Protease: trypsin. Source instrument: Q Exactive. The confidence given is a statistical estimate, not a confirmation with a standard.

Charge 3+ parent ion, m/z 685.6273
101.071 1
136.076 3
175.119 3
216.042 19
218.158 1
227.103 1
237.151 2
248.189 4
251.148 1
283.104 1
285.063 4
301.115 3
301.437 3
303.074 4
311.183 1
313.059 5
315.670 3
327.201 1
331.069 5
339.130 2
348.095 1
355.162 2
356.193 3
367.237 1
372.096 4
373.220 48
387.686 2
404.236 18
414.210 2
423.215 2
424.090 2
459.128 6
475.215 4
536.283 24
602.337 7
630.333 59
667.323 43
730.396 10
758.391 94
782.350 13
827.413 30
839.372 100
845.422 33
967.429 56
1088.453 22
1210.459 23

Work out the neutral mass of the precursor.
(m/z − 1.00728) × 3 = 2053.860 Da.

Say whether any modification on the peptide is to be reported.
Yes, it has a TMT 6/10/11-plex tag on the N-terminus and phosphorylation on Y7.

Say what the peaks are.
175.119 is y1; 373.220 is y3; 536.283 is y4; 667.323 is y5; 782.350 is y6; 839.372 is y7; 967.429 is y8; 1210.459 is y9; 404.236 is b2; 630.333 is b4; 758.391 is b5; 845.422 is b6; 1088.453 is b7; 356.193 is y3-NH3; 475.215 is y8-H2O²⁺; 827.413 is b6-H2O; 602.337 is a4; 730.396 is a5; 227.103 is int. PE; 301.115 is int. QGD; 303.074 is int. SY[Phospho]-CO; 313.059 is int. SY[Phospho]-H2O; 331.069 is int. SY[Phospho]; 355.162 is int. PEQ; 372.096 is int. Y[Phospho]Q; 459.128 is int. QSY[Phospho]; 101.071 is imm(Q); 136.076 is imm(Y); 216.042 is imm(Y(ph))

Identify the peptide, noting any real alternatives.
#1 [TMT6plex]-SSPEQSY[Phospho]QGDMYPTR [probable, 90%]

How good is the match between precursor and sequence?
The computed m/z is 685.6291; the error is therefore -2.7 ppm.